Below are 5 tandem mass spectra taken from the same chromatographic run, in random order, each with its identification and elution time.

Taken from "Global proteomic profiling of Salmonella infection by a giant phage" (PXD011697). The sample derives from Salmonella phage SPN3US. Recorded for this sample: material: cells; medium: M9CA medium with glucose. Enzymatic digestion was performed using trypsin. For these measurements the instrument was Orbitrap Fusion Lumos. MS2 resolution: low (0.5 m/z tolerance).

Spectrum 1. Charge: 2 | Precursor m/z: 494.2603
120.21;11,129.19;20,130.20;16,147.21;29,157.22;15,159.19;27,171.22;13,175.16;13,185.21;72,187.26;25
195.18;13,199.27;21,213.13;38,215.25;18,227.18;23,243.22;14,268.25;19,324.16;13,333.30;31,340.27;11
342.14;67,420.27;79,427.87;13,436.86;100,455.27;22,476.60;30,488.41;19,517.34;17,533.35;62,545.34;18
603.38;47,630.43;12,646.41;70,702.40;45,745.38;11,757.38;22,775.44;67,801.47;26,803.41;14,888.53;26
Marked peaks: y1 (147.21), y2 (333.30), y3 (420.27), y4 (533.35), y5 (646.41), y6 (775.44), y7^2+ (436.86), b2 (213.13), b3 (342.14), b4 (455.27), y1-H2O (129.19), b2-H2O (195.18), b3-H2O (324.16), a2 (185.21), W immonium (159.19)
Sequence: DPELISWK
ID confidence: confident
Could also be: none in contention
RT: 59.0 min

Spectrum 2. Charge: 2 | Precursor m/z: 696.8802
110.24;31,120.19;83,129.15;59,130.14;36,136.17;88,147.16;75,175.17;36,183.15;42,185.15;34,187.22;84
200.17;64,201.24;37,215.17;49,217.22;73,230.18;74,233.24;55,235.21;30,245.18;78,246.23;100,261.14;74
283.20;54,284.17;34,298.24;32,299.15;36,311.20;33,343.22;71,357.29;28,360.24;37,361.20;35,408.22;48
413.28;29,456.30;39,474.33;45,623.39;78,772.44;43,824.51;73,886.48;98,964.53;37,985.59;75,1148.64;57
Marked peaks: y1 (147.16), y2 (246.23), y4 (474.33), y7 (772.44), y8 (886.48), y9 (985.59), y10 (1148.64), y11^2+ (623.39), b2 (245.18), b3 (408.22), y1-H2O (129.15), a2 (217.22), Y immonium (136.17)
Sequence: FPYVNANIIDVK
ID confidence: confident
Could also be: none in contention
RT: 78.5 min

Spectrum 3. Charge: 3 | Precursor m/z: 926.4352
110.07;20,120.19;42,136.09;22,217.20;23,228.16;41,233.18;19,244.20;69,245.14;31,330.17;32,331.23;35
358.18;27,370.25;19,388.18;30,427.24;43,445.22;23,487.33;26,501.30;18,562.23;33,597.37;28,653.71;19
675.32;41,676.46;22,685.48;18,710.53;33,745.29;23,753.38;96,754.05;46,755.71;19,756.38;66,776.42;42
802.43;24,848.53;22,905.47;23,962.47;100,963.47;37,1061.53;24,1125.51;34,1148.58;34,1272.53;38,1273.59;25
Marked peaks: y2 (244.20), y3 (331.23), y4 (388.18), y5 (487.33), y7 (675.32), y8 (776.42), y9 (905.47), y10 (962.47), y11 (1061.53), y12 (1148.58), y15^2+ (753.38), b2 (217.20), b9 (1125.51), b10 (1272.53), b11^2+ (685.48), y4-H2O (370.25), b7 or y23-H2O^3+ (848.53), H immonium (110.07), F immonium (120.19), Y immonium (136.09), y7 M+1 (676.46), y10 M+1 (963.47), b10 M+1 (1273.59)
Sequence: TDSFLFHYNFPPYSVGETGMVGSPK
ID confidence: confident
Could also be: none in contention
RT: 86.0 min

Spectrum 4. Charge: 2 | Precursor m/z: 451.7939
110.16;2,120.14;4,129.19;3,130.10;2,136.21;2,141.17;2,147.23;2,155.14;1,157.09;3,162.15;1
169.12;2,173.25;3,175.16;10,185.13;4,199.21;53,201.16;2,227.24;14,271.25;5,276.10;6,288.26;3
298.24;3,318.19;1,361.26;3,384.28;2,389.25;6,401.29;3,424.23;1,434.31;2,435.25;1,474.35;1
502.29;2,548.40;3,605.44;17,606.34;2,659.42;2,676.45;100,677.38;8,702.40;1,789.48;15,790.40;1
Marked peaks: y1 (175.16), y2 (288.26), y3 (401.29), y4 (548.40), y5 (605.44), y6 (676.45), y7 (789.48), b2 (227.24), b3 (298.24), y1-H2O (157.09), y2-NH3 (271.25), y3-NH3 (384.28), a2 (199.21), F immonium (120.14), y5 M+1 (606.34), y6 M+1 (677.38), y7 M+1 (790.40)
Sequence: IIAGFIIR
ID confidence: confident
Could also be: none in contention
RT: 69.3 min

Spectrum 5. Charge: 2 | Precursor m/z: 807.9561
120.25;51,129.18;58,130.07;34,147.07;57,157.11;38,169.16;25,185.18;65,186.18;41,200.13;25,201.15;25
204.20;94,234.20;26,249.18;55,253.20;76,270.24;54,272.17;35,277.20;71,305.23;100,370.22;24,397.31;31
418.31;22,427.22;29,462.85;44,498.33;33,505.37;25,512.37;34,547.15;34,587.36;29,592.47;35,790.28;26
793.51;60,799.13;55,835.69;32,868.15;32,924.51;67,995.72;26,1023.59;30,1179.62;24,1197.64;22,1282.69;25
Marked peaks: y1 (147.07), y2 (204.20), y3 (305.23), y4 (418.31), y5 (505.37), y6 (592.47), b2 (270.24), b4 (498.33), b7 (793.51), b7^2+ (397.31), b8 (924.51), b8^2+ (462.85), b9 (1023.59), b9^2+ (512.37), b11 (1197.64), y1-H2O (129.18), b2-NH3 (253.20), b11-H2O (1179.62), a9 (995.72), a12 (1282.69), precursor-H2O^2+ (799.13)
Sequence: LRPMPVVMVSSLTGK
ID confidence: confident
Could also be: none in contention
RT: 69.6 min